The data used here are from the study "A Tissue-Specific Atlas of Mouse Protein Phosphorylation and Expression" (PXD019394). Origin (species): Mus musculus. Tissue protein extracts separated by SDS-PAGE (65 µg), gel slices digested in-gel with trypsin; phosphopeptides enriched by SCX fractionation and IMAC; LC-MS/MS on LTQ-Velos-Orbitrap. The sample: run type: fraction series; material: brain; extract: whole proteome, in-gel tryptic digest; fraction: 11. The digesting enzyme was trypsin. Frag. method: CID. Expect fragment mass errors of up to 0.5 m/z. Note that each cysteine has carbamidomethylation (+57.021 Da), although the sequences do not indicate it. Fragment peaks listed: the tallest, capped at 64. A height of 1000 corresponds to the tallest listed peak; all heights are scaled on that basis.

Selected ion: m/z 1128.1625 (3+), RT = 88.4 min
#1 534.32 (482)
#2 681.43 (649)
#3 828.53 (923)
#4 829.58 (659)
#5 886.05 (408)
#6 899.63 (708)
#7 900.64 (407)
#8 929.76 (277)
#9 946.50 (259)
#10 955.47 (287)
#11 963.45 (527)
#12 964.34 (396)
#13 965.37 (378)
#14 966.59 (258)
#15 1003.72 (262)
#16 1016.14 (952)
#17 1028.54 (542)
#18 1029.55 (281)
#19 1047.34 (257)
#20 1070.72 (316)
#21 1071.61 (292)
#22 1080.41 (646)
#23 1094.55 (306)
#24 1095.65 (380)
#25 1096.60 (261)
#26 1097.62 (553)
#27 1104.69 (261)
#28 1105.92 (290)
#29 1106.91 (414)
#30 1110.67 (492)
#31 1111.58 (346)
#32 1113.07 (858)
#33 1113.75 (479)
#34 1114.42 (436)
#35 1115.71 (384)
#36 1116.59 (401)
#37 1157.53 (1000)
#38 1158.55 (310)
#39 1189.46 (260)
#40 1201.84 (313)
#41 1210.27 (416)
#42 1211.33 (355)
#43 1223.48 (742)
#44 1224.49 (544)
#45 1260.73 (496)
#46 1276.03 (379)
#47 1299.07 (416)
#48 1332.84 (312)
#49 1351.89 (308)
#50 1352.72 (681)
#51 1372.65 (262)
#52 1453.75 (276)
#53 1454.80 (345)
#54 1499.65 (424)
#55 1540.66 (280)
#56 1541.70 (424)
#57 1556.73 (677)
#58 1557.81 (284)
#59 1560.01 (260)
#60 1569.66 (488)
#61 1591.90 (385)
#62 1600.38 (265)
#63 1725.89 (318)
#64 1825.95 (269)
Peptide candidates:
* FAQENELMFLETSALTGEN(+0.98)VEEAFM(+15.99)QCAR (0.45)
Peaks accounted for:
mz,ion
534.32,y4
681.43,y5
828.53,y6
899.63,y7
900.64,y7 isotope
946.50,b8-NH3
963.45,b8
964.34,b8 isotope
1016.14,y18²⁺
1028.54,y8
1029.55,y8 isotope
1080.41,y19²⁺
1104.69,b20-H2O²⁺
1110.67,b9
1111.58,b9 isotope
1113.75,b20²⁺
1157.53,y9
1158.55,y9 isotope
1223.48,b10
1224.49,b10 isotope
1276.03,y22²⁺
1332.84,y23²⁺
1351.89,b24²⁺
1352.72,b11
1453.75,b12
1540.66,b13 or y13-NH3
1569.66,b27²⁺
1825.95,b16